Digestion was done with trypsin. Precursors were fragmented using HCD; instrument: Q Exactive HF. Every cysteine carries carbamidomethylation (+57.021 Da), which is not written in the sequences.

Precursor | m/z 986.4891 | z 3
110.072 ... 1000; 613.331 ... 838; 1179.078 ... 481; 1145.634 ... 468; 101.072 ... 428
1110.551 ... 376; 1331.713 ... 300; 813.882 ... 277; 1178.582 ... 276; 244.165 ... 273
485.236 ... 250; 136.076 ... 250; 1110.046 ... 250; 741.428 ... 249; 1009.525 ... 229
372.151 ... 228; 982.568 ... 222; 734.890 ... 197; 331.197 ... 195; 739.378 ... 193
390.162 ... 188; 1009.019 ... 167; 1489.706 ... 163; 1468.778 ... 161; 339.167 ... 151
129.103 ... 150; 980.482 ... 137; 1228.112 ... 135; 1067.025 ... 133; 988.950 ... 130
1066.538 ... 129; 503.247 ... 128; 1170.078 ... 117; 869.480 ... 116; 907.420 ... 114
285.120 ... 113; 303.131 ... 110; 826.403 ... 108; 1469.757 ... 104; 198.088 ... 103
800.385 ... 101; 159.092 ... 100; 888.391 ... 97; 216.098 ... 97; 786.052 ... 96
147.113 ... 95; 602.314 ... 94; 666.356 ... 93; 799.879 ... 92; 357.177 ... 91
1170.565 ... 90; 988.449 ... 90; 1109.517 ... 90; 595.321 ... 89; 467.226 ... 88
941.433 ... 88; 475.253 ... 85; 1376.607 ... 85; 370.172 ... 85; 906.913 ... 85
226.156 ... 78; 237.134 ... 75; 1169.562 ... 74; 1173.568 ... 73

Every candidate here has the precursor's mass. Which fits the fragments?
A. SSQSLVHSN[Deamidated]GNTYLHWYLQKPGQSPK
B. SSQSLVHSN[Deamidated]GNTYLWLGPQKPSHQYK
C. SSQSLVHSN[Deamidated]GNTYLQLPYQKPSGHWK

(A)

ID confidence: high
Ions assigned: 110.072 H immonium, 613.331 y6, 1179.078 y20^2 iso1, 1145.634 y10, 101.072 Q immonium, 1110.551 y19^2 iso1, 1331.713 y11, 813.882 b15^2, 1178.582 y20^2, 244.165 y2, 485.236 b5-H2O, 136.076 Y immonium, 1110.046 y19^2, 741.428 y7, 1009.525 y17^2 iso1, 372.151 b4-H2O, 982.568 y9, 734.890 y12^2, 331.197 y3, 739.378 b7, 390.162 b4, 1009.019 y17^2, 1489.706 b14, 1468.778 y12, 129.103 y1-H2O, 980.482 prec-H2O^3, 1228.112 y21^2, 988.950 b17^2 iso1, 1066.538 y18^2, 503.247 b5, 1170.078 y20-NH3^2, 869.480 y8, 907.420 b16^2 iso1, 285.120 b3-H2O, 303.131 b3, 826.403 b8, 198.088 internal SQ-H2O, 159.092 W immonium, 216.098 internal SQ, 147.113 y1, 602.314 b6, 666.356 y11^2, 988.449 b17^2, 595.321 y6-H2O, 467.226 internal PGQSP, 941.433 b9, 475.253 a5, 1376.607 b13, 370.172 internal PGQS, 906.913 b16^2, 226.156 y2-H2O, 237.134 internal VH, 1169.562 y20-H2O^2